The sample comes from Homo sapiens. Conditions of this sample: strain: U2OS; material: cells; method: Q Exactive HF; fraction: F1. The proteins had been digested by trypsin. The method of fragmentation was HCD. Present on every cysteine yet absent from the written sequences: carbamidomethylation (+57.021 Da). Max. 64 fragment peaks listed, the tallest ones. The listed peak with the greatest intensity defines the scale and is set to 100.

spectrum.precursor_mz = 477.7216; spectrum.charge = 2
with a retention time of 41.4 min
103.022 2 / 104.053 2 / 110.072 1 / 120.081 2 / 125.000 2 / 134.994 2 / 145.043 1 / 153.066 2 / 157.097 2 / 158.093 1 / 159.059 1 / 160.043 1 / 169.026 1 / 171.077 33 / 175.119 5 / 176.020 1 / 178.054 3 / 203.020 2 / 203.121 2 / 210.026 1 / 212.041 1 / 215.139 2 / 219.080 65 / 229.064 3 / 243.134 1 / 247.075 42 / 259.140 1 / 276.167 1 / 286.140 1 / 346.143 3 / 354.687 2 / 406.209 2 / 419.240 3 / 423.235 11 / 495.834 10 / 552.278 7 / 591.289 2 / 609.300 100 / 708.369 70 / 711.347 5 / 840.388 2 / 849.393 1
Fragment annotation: y1 +R at 175.12, y2 +T at 276.17, y3 +F at 423.24, y4 +E at 552.28, y5 +G at 609.30, y6 +V at 708.37, y6^2+ at 354.69, b2 +DM at 247.08, b3 +V at 346.14, y1-NH3 at 158.09, y2-NH3 at 259.14, y3-NH3 at 406.21, y5-H2O at 591.29, b2-H2O at 229.06, a2 at 219.08, internal VG at 157.10, internal VGE at 286.14, immonium M at 104.05, immonium F at 120.08
Candidates: {"DMVGEFTR": "almost certain"}
Modifications: none; Formula: C40H63N11O14S; Theoretical neutral mass: 953.4277 Da; From protein: Zinc finger protein 175 (ZNF175, Q9Y473); Residues: 120-127; Taxon: Homo sapiens; Measured neutral mass: 953.429 Da